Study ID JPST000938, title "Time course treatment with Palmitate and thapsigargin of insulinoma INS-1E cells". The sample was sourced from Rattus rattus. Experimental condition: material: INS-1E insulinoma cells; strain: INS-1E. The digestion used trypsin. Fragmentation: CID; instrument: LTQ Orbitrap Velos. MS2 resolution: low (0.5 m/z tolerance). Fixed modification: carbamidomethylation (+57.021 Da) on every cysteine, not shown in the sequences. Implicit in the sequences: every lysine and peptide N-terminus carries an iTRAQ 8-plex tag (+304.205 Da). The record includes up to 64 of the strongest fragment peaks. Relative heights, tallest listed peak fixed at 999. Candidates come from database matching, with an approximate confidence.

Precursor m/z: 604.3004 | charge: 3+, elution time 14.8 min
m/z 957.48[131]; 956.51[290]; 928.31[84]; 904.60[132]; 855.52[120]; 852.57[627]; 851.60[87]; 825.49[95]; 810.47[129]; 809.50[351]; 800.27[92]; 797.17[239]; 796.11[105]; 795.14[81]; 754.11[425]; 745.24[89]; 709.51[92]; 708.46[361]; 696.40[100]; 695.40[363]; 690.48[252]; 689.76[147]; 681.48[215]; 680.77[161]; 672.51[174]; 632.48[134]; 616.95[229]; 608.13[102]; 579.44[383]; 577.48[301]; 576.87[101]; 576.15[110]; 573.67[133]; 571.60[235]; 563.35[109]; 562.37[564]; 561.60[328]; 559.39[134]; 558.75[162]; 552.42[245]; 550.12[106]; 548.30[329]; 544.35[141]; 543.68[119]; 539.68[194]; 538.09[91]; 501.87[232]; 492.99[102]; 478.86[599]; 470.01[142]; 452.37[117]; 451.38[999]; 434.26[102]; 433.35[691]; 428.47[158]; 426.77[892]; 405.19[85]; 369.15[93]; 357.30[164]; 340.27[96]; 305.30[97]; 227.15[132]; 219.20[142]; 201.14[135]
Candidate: QDFNM(ox)M(ox)EQK 0.99
Calculated monoisotopic mass: 1809.8851 Da
Bonds covered: 8 of 8
Stretches of unproven order: none
Peaks accounted for:
* 451.38 = y1
* 579.44 = y2
* 708.46 = y3
* 855.52 = y4
* 428.47 = y4^2
* 501.87 = y5^2
* 558.75 = y6^2
* 632.48 = y7^2
* 433.35 = b1
* 548.30 = b2
* 695.40 = b3
* 809.50 = b4
* 956.51 = b5
* 478.86 = b5^2
* 552.42 = b6^2
* 616.95 = b7^2
* 562.37 = y2-NH3
* 680.77 = b8^2 or y8-H2O^2
* 434.26 = b1+i
* 452.37 = y1+i
* 563.35 = y2-NH3+i
* 696.40 = b3+i
* 709.51 = y3+i
* 810.47 = b4+i
* 957.48 = b5+i